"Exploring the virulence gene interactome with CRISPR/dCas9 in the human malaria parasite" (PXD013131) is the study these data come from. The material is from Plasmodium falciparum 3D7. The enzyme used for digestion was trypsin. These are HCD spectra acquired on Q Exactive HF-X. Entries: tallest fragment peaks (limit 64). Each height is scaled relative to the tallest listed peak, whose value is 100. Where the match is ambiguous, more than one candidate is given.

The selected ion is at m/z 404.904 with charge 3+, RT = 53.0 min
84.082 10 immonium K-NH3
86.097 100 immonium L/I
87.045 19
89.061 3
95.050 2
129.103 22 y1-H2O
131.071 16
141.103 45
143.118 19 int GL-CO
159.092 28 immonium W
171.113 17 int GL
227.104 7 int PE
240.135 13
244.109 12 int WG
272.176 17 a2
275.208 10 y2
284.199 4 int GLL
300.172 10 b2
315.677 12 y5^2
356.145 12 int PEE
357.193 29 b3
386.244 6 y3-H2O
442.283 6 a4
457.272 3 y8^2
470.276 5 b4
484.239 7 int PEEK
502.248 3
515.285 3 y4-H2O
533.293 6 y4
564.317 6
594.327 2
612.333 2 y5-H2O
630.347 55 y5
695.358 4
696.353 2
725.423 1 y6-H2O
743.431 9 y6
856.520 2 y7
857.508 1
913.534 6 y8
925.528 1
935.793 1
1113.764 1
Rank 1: LWGLLPEEKK
P(correct): 99%
Next best: n/a
PTMs: none
Formula: C58H93N13O15
Theoretical neutral mass: 1211.6914 Da
Source protein: 60S ribosomal protein L27a, putative (PF3D7_0618300, C6KT23)
Organism: Plasmodium falciparum
Precursor neutral mass: 1211.690 Da